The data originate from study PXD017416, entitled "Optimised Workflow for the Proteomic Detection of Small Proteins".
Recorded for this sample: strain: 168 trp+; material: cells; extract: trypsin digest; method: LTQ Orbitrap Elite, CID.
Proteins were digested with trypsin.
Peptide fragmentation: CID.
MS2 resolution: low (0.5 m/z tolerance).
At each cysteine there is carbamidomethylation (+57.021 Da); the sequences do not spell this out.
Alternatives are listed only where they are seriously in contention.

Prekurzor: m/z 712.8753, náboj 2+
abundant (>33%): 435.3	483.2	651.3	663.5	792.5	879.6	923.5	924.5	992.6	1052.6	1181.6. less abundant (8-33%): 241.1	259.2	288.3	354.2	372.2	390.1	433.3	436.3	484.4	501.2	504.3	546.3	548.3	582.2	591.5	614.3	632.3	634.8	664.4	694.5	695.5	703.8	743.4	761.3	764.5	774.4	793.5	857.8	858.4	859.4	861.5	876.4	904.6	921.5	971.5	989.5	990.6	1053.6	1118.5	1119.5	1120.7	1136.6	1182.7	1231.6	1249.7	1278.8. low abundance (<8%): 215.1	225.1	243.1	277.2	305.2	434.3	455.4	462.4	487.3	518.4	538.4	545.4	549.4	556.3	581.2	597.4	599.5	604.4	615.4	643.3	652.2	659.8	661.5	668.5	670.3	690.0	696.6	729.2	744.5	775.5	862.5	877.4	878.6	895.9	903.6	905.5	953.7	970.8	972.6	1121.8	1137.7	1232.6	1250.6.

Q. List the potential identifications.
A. {"GVFEIDLFAQGTK": "very strong, 99%"}

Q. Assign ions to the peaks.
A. 288.3: y3-NH3; 305.2: y3; 433.3: b4 or y4; 487.3: y5-NH3; 504.3: y5; 518.4: a5; 546.3: b5; 634.8: y11²⁺; 643.3: b6-H2O; 651.3: y6; 652.2: y6 13C; 661.5: b6; 703.8: parent-H2O²⁺; 764.5: y7; 774.4: b7; 775.5: b7 13C; 861.5: y8-H2O; 879.6: y8; 903.6: b8-H2O; 921.5: b8; 992.6: y9; 1120.7: b10; 1278.8: b12

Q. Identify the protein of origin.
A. Phosphoglycerate kinase (pgk, P40924), residues 320 to 332.

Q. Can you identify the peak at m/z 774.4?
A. The peak at m/z 774.4 is b7: the first 7 residues (GVFEIDL), charge 1+.

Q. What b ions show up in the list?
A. b5, b6, b7, b8, b10 and b12.

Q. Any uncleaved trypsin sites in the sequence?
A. None present.